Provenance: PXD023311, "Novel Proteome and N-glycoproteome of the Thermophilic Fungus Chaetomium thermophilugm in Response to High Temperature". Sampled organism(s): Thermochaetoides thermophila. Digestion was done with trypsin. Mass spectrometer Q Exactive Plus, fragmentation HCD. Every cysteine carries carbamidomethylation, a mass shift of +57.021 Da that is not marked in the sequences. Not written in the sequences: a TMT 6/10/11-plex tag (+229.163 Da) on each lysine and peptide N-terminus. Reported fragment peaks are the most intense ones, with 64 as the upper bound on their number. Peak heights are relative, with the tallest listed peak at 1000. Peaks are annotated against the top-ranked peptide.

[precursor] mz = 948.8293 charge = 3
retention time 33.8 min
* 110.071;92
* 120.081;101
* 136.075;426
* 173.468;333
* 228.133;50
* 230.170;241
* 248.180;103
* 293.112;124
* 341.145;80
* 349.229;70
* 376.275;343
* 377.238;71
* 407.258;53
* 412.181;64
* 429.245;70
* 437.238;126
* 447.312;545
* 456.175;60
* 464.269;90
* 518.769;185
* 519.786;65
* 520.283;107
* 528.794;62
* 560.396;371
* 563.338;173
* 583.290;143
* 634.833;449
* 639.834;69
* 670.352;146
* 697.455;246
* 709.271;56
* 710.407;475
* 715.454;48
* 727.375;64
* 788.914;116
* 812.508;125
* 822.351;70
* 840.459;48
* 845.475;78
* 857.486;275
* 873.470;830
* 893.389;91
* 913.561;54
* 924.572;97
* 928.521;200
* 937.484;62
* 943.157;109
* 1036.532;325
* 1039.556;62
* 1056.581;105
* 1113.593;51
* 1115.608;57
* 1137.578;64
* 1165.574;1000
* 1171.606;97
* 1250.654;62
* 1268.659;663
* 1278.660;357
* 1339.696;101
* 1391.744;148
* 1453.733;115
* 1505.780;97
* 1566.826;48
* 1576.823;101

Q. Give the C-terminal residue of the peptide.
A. The residue is lysine (K).

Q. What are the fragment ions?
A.
ion	m/z
immonium H	110.07
immonium F	120.08
immonium Y	136.08
LN internal	228.13
whole tag	230.17
YE internal	293.11
PDQ internal	341.15
y_4++	349.23
y_1	376.28
b_1	377.24
APDQ internal	412.18
y_5++	429.25
y_2	447.31
YYE internal	456.18
b_2	464.27
y_7-NH3++	520.28
y_7++	528.79
y_3	560.40
b_3	563.34
y_9++	634.83
y_10++	670.35
y_4	697.46
PDQACH internal	709.27
b_4	710.41
y_11++	727.38
y_13++	840.46
a_5	845.48
y_5	857.49
b_5	873.47
y_6	928.52
p-NH3+++	943.16
b_6	1036.53
y_7-NH3	1039.56
y_7	1056.58
a_7	1137.58
b_7	1165.57
y_8	1171.61
y_9-H2O	1250.65
y_9	1268.66
b_8	1278.66
y_10	1339.70
b_9	1391.74
y_11	1453.73
b_10	1505.78
y_12	1566.83
b_11	1576.82

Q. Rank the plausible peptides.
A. FSVFYYEILNAPDQACHLAK [almost certain, 99%]

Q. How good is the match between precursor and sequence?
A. Computed m/z 948.8313, giving -2.2 ppm error.

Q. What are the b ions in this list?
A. b1, b2, b3, b4, b5, b6, b7, b8, b9, b10 and b11.

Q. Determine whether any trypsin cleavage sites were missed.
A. The peptide contains none.

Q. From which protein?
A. Putative 14-3-3 protein (CTHT_0054410, G0SBQ5, Chaetomium thermophilum), residues 155 to 174.